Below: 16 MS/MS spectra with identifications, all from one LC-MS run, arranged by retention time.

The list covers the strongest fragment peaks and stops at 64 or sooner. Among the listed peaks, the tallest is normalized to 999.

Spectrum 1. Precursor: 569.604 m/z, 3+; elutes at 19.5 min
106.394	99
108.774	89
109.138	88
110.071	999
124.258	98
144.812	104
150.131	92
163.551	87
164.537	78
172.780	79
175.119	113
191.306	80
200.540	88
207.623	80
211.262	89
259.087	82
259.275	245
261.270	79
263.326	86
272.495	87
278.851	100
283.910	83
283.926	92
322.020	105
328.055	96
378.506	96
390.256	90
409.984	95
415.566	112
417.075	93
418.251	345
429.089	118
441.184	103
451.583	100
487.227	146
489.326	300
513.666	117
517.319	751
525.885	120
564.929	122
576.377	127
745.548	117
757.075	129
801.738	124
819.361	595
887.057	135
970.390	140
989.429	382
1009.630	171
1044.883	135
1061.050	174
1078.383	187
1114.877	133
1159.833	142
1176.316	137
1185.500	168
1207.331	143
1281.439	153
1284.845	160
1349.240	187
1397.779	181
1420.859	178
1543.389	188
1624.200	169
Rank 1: (+229.16)-TSVHSM(+15.99)GAADENSR (confidence 90%)
Modifications: a TMT 6/10/11-plex tag on the N-terminus and oxidation on M6
Share of listed intensity explained: 36%
Cleavages seen: 4 of 13
Explained peaks:
immonium H 110.071
y1 175.119
a2 390.256
b2 418.251
y4-H2O 487.227
a3 489.326
b3 517.319
y8 819.361
y10-CH4SO 989.429

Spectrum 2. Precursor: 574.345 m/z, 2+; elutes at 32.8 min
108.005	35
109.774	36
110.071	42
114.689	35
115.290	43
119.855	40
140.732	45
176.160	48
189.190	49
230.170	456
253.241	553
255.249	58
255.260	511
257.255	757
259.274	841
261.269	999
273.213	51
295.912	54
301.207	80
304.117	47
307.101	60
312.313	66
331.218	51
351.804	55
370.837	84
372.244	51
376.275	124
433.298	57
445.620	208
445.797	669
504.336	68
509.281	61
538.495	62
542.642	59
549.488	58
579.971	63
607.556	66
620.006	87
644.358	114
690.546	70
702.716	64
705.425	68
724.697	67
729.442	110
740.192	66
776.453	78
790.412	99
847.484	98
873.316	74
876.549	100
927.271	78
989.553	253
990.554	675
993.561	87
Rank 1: (+229.16)-AASNAAGK(+229.16) (confidence 90%)
Modifications: a TMT 6/10/11-plex tag on the N-terminus and a TMT 6/10/11-plex tag on K8
Share of listed intensity explained: 13%
Cleavages seen: 5 of 7
Explained peaks:
cleaved tag 230.170
a1 273.213
b1 301.207
b2 372.244
y1 376.275
y2 433.298
y3 504.336
b5 644.358
y6 776.453
y7 847.484

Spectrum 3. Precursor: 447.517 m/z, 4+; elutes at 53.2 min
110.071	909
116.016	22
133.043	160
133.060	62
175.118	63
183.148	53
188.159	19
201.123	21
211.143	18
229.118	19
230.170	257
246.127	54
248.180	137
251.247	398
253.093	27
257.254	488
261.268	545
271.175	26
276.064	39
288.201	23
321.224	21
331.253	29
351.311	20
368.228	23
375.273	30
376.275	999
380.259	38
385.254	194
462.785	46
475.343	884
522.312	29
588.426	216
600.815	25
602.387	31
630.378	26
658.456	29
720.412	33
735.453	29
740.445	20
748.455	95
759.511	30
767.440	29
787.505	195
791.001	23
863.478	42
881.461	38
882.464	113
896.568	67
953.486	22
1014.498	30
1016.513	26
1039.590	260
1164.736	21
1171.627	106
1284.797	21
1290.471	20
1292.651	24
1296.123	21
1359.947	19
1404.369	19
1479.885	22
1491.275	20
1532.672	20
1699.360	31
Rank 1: (+229.16)-K(+229.16)AEHDC(+57.02)LVK(+229.16) (confidence 99%)
Modifications: a TMT 6/10/11-plex tag on the N-terminus, a TMT 6/10/11-plex tag on K1, carbamidomethylation on C6 and a TMT 6/10/11-plex tag on K9
Share of listed intensity explained: 60%
Cleavages seen: 7 of 8
Explained peaks:
immonium H 110.071
immonium C(cam) 133.043
cleaved tag 230.170
int(HD) 253.093
int(DC(+57.02)) 276.064
b2-NH3(2+) 321.224
y1 376.275
b3-H2O(2+) 385.254
b4(2+) 462.785
y2 475.343
y3 588.426
y8(2+) 600.815
y4 748.455
a3 759.511
b3 787.505
y5 863.478
b5 1039.590

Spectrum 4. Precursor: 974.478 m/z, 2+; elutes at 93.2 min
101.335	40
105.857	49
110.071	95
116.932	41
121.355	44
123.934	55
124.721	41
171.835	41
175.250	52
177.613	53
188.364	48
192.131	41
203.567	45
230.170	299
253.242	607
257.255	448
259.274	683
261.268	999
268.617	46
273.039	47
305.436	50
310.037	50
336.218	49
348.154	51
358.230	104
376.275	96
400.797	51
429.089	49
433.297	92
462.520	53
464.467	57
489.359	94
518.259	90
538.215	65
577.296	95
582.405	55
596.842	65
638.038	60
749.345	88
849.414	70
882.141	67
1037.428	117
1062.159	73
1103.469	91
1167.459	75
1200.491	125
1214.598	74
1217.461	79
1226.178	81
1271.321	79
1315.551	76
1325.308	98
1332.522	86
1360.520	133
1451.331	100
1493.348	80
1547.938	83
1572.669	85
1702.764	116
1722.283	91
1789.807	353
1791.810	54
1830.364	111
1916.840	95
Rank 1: (+229.16)-QC(+57.02)SGSQC(+57.02)YC(+57.02)VLK(+229.16) (confidence 90%)
Modifications: a TMT 6/10/11-plex tag on the N-terminus, carbamidomethylation on C2, carbamidomethylation on C7, carbamidomethylation on C9 and a TMT 6/10/11-plex tag on K12
Share of listed intensity explained: 19%
Cleavages seen: 8 of 11
Explained peaks:
cleaved tag 230.170
b1 358.230
y1 376.275
y2 489.359
b2 518.259
a3 577.296
b5 749.345
b7 1037.428
b8 1200.491
a9 1332.522
b9 1360.520
b11 1572.669

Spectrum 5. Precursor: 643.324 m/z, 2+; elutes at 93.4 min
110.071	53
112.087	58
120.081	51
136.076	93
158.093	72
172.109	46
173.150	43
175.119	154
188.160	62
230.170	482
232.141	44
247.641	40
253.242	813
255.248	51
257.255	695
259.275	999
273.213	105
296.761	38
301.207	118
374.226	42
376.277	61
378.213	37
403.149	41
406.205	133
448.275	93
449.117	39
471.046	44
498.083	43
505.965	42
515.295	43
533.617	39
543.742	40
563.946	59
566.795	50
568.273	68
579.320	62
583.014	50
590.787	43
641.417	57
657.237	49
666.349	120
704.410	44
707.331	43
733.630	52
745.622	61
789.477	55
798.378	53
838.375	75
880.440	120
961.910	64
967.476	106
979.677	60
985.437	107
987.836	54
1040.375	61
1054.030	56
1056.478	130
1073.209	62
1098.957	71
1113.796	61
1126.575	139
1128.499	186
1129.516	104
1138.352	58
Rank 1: (+229.16)-AFMSVDSSGR (confidence 99%)
Modifications: a TMT 6/10/11-plex tag on the N-terminus
Share of listed intensity explained: 27%
Cleavages seen: 8 of 9
Explained peaks:
immonium R-NH3 112.087
immonium F 120.081
y1-NH3 158.093
y1 175.119
cleaved tag 230.170
y2 232.141
a1 273.213
b1 301.207
y4 406.205
b2 448.275
b3 579.320
b4 666.349
y7 707.331
y8 838.375
b6 880.440
b7 967.476
y9 985.437

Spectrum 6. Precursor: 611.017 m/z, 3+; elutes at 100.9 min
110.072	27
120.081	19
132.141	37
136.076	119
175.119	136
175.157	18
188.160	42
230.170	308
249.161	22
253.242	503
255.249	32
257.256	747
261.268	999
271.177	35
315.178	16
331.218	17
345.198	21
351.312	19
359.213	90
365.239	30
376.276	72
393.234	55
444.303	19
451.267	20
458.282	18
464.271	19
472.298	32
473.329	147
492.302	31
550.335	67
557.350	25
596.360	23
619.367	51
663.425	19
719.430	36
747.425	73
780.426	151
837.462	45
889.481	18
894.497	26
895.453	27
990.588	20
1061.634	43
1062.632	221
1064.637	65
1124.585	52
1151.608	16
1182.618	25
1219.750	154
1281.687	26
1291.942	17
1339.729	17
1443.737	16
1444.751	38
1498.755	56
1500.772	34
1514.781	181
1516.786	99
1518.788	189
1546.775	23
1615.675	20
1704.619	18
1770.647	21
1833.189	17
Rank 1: (+229.16)-YVSK(+229.16)DTEVYLR (confidence 90%)
Modifications: a TMT 6/10/11-plex tag on the N-terminus and a TMT 6/10/11-plex tag on K4
Share of listed intensity explained: 18%
Cleavages seen: 7 of 10
Explained peaks:
immonium Y 136.076
y1 175.119
cleaved tag 230.170
y2-NH3 271.177
a1 365.239
b1 393.234
y3 451.267
b2 492.302
y4 550.335
y6 780.426
y7 895.453

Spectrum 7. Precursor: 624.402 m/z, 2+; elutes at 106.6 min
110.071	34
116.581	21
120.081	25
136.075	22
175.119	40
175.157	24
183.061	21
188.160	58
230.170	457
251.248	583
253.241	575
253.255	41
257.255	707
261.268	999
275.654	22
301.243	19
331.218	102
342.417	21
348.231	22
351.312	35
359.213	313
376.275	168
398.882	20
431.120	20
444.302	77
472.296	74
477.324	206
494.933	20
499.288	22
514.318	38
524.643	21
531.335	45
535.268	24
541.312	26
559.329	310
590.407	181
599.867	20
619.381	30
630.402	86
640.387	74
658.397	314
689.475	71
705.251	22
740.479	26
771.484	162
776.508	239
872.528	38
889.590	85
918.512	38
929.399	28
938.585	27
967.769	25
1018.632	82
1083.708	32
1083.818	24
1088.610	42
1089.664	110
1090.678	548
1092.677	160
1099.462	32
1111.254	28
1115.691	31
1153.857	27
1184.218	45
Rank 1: (+229.16)-EISVITK(+229.16) (confidence 99%)
Modifications: a TMT 6/10/11-plex tag on the N-terminus and a TMT 6/10/11-plex tag on K7
Share of listed intensity explained: 38%
Cleavages seen: 6 of 6
Explained peaks:
cleaved tag 230.170
a1 331.218
b1 359.213
y1 376.275
a2 444.302
b2 472.296
y2 477.324
a3 531.335
b3 559.329
y3 590.407
a4 630.402
b4-H2O 640.387
b4 658.397
y4 689.475
b5 771.484
y5 776.508
b6 872.528
y6 889.590

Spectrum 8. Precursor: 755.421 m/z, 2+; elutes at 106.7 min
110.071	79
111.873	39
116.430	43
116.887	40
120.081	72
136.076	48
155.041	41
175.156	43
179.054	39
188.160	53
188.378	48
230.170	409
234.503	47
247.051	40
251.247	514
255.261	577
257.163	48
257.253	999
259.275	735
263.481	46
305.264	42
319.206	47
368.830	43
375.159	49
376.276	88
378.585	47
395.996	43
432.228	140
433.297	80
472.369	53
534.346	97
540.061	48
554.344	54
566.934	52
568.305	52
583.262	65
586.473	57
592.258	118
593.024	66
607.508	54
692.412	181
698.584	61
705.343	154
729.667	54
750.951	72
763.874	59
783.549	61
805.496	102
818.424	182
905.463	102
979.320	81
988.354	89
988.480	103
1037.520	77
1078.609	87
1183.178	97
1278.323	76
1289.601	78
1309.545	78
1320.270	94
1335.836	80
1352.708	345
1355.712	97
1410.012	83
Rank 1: (+229.16)-SDC(+57.02)LLSATGK(+229.16) (confidence 99%)
Modifications: a TMT 6/10/11-plex tag on the N-terminus, carbamidomethylation on C3 and a TMT 6/10/11-plex tag on K10
Share of listed intensity explained: 22%
Cleavages seen: 8 of 9
Explained peaks:
cleaved tag 230.170
y1 376.276
b2 432.228
y2 433.297
y3 534.346
b3 592.258
y5 692.412
b4 705.343
y6 805.496
b5 818.424
b6 905.463
y8 1078.609

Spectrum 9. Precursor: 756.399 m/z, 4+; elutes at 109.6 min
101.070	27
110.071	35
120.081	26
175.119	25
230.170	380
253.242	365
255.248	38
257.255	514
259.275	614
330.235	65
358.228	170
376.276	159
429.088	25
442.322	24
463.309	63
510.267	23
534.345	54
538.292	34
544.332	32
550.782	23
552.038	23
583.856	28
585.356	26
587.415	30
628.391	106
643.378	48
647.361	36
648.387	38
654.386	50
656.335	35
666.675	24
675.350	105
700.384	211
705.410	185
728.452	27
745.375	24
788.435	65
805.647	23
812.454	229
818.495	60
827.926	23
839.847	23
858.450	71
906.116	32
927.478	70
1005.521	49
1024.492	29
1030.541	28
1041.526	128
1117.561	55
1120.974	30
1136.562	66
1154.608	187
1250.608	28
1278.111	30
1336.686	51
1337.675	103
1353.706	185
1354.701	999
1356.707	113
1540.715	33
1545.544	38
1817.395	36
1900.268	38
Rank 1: (+229.16)-NGHHIQNSPFQITVGESELGNASK(+229.16) (confidence 90%)
Modifications: a TMT 6/10/11-plex tag on the N-terminus and a TMT 6/10/11-plex tag on K24
Share of listed intensity explained: 21%
Cleavages seen: 12 of 23
Explained peaks:
immonium Q 101.070
immonium H 110.071
immonium F 120.081
cleaved tag 230.170
y1 376.276
y2 463.309
y3 534.345
b3 538.292
b8-NH3(2+) 550.782
a4 647.361
y4 648.387
b4 675.350
y5 705.410
b11(2+) 745.375
b5 788.435
y6 818.495
b7 1030.541
b8 1117.561

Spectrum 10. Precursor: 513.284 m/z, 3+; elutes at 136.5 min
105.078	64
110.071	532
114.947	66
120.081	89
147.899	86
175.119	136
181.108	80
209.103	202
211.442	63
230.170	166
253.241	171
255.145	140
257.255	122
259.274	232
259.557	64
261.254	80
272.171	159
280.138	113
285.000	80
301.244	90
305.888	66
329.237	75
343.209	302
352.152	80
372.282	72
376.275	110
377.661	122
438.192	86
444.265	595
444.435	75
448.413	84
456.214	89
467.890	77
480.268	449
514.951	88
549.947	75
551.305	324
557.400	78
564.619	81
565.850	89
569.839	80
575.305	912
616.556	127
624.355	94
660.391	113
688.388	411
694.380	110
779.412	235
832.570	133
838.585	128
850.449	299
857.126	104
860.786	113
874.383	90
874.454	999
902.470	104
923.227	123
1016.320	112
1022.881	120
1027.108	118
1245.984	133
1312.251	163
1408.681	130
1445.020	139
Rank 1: (+229.16)-VDMLADIAHAPR (confidence 99%)
Modifications: a TMT 6/10/11-plex tag on the N-terminus
Share of listed intensity explained: 58%
Cleavages seen: 11 of 11
Explained peaks:
immonium H 110.071
y1 175.119
int(AH-CO) 181.108
int(AH) 209.103
cleaved tag 230.170
y2-NH3 255.145
y2 272.171
int(AHA) 280.138
a1 301.244
b1 329.237
y3 343.209
b2 444.265
y4 480.268
y5 551.305
b3 575.305
a4 660.391
b4 688.388
y7 779.412
y8 850.449
b6 874.454

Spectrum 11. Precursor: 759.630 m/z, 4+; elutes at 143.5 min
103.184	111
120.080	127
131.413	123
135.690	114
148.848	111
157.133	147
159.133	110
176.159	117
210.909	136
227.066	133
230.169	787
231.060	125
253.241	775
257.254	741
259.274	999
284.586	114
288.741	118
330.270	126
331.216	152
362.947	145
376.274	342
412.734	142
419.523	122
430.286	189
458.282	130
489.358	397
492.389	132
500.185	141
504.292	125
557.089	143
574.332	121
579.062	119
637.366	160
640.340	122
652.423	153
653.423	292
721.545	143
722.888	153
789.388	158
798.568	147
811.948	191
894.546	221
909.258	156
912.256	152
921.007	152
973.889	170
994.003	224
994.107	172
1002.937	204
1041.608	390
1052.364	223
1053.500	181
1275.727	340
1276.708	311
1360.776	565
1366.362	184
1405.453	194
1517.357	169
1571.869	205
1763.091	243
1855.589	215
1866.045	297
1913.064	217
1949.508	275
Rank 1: (+42.01)-SDDNPTNDSVSDNK(+229.16)PHFELYIK(+229.16) (confidence 90%)
Modifications: acetylation on the N-terminus, a TMT 6/10/11-plex tag on K14 and a TMT 6/10/11-plex tag on K22
Share of listed intensity explained: 20%
Cleavages seen: 6 of 21
Explained peaks:
immonium F 120.080
b2-H2O 227.066
cleaved tag 230.169
y1 376.274
y2 489.358
y3 652.423
y5 894.546
y6 1041.608
y8 1275.727

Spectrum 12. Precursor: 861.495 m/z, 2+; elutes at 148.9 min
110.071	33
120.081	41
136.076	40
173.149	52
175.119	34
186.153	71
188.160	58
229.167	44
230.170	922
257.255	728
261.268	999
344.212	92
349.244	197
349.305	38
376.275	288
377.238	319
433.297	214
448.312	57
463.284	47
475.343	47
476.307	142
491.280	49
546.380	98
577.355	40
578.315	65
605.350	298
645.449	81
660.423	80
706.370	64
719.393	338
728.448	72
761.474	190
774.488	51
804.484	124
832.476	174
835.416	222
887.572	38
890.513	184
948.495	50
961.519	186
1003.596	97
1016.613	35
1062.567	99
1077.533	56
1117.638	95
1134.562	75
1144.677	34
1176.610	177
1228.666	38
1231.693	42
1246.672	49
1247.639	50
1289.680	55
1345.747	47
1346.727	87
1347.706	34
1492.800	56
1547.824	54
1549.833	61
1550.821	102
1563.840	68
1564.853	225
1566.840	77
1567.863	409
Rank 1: (+229.16)-FVENIETNLGK(+229.16) (confidence 99%)
Modifications: a TMT 6/10/11-plex tag on the N-terminus and a TMT 6/10/11-plex tag on K11
Share of listed intensity explained: 50%
Cleavages seen: 10 of 10
Explained peaks:
immonium F 120.081
cleaved tag 230.170
a1 349.244
y1 376.275
b1 377.238
y2 433.297
a2 448.312
b2 476.307
y3 546.380
a3 577.355
b3 605.350
y4 660.423
b4 719.393
y5 761.474
a5 804.484
b5 832.476
y6 890.513
b6 961.519
y7 1003.596
b7 1062.567
y8 1117.638
b8 1176.610
y9-H2O 1228.666
y9 1246.672
y10 1345.747

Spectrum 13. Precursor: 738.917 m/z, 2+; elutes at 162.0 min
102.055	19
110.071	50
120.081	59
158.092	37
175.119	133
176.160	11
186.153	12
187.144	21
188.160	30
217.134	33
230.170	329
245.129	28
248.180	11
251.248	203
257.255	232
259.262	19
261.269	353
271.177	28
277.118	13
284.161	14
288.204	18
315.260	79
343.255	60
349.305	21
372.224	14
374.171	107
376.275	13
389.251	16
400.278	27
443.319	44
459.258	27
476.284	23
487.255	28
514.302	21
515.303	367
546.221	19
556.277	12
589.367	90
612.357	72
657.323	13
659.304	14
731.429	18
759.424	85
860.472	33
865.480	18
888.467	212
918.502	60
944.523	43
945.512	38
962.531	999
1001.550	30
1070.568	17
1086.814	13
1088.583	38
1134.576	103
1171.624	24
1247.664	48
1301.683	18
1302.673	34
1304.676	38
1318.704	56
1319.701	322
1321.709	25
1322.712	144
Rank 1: (+229.16)-IGDPFEISTLR (confidence 99%)
Modifications: a TMT 6/10/11-plex tag on the N-terminus
Share of listed intensity explained: 64%
Cleavages seen: 10 of 10
Explained peaks:
immonium E 102.055
immonium F 120.081
y1-NH3 158.092
y1 175.119
int(PF-CO) 217.134
cleaved tag 230.170
int(PF) 245.129
y2-NH3 271.177
int(FE) 277.118
y2 288.204
a1 315.260
b1 343.255
y3-NH3 372.224
int(PFE) 374.171
y3 389.251
b2 400.278
y4-NH3 459.258
y4 476.284
int(PFEI) 487.255
b3 515.303
y5 589.367
b4 612.357
a5 731.429
b5 759.424
a6 860.472
y7 865.480
b6 888.467
y8-H2O 944.523
y8-NH3 945.512
y8 962.531
b7 1001.550
b8-H2O 1070.568
b8 1088.583
y10 1134.576
b9-H2O 1171.624

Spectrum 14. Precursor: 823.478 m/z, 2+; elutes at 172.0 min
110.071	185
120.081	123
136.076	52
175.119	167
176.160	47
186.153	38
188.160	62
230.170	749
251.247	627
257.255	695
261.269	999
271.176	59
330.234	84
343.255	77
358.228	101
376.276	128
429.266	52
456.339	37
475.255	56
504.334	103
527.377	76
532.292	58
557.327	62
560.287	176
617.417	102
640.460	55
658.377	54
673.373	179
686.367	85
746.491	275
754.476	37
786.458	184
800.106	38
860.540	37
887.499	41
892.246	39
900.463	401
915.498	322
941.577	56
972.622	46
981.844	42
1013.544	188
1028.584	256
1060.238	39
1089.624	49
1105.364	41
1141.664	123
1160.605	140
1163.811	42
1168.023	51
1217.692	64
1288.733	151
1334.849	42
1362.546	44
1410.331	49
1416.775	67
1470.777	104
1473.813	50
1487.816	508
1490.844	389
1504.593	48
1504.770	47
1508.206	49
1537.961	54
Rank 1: (+229.16)-QAQEVDLFVVLR (confidence 99%)
Modifications: a TMT 6/10/11-plex tag on the N-terminus
Share of listed intensity explained: 30%
Cleavages seen: 8 of 11
Explained peaks:
immonium F 120.081
y1 175.119
cleaved tag 230.170
y2-NH3 271.176
a1 330.234
b1 358.228
b2 429.266
int(VDLF) 475.255
b3 557.327
b4 686.367
y6 746.491
b6 900.463
b7 1013.544
y9 1089.624
b8 1160.605
y10 1217.692
y11 1288.733

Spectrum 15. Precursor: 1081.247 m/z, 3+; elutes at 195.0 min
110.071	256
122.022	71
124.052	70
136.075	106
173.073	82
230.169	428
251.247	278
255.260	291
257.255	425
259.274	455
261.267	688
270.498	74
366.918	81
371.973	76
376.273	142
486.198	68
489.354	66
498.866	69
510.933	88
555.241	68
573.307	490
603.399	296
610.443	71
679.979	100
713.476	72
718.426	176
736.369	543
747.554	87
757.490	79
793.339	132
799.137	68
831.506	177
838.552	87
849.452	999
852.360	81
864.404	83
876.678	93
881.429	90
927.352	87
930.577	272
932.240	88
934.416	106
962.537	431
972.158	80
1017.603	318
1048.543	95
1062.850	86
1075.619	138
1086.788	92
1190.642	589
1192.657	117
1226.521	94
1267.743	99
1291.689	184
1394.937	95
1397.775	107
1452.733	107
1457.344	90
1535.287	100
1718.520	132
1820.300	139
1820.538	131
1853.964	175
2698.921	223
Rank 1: (+229.16)-DIDYLIIDTPPGTSDEHLSVIDNLK(+229.16) (confidence 99%)
Modifications: a TMT 6/10/11-plex tag on the N-terminus and a TMT 6/10/11-plex tag on K25
Share of listed intensity explained: 51%
Cleavages seen: 16 of 24
Explained peaks:
immonium H 110.071
immonium Y 136.075
cleaved tag 230.169
y1 376.273
y2 489.354
int(PPGTSD) 555.241
b3 573.307
y3 603.399
y4 718.426
b4 736.369
y5 831.506
b5 849.452
y6 930.577
b6 962.537
y7 1017.603
b7 1075.619
b8 1190.642
y9 1267.743
b9 1291.689
y15 1853.964

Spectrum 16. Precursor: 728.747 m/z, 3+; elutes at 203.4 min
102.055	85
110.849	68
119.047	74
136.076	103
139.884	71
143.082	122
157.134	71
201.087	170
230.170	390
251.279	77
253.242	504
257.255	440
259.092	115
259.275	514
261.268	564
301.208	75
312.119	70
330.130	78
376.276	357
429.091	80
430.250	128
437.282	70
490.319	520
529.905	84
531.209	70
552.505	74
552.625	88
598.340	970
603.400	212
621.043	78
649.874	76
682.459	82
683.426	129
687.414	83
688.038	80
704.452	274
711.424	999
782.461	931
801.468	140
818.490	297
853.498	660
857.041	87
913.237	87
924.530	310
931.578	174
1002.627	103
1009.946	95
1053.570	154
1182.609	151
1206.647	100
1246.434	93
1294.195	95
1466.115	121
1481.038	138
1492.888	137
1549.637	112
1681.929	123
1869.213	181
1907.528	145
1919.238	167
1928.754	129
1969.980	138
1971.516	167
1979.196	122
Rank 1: (+229.16)-AEPALAAAEEALNTLNK(+229.16) (confidence 99%)
Modifications: a TMT 6/10/11-plex tag on the N-terminus and a TMT 6/10/11-plex tag on K17
Share of listed intensity explained: 57%
Cleavages seen: 15 of 16
Explained peaks:
immonium E 102.055
int(AA) 143.082
int(AE) 201.087
cleaved tag 230.170
int(EE) 259.092
b1 301.208
int(AEE-H2O) 312.119
int(AEE) 330.130
y1 376.276
b2 430.250
y2 490.319
b4 598.340
y3 603.400
a5 683.426
y4 704.452
b5 711.424
b6 782.461
y5-NH3 801.468
y5 818.490
b7 853.498
b8 924.530
y6 931.578
b9 1053.570
b10 1182.609

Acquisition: The sample derives from Mytilus galloprovincialis. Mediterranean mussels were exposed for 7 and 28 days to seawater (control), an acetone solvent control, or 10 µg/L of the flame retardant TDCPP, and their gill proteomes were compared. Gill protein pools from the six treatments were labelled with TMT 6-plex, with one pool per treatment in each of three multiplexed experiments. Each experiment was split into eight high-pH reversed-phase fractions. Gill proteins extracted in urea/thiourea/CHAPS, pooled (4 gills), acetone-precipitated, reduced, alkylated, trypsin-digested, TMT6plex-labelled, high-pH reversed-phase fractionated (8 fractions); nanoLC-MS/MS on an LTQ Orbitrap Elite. The sample: run type: fraction series; material: gills; mixed conditions: control, solvent control (acetone) and TDCPP 10 µg/L at 7 and 28 days; extract: high pH reversed-phase peptide fraction; fraction: fraction 5. Digestion was done with trypsin. Source instrument: LTQ Orbitrap Elite.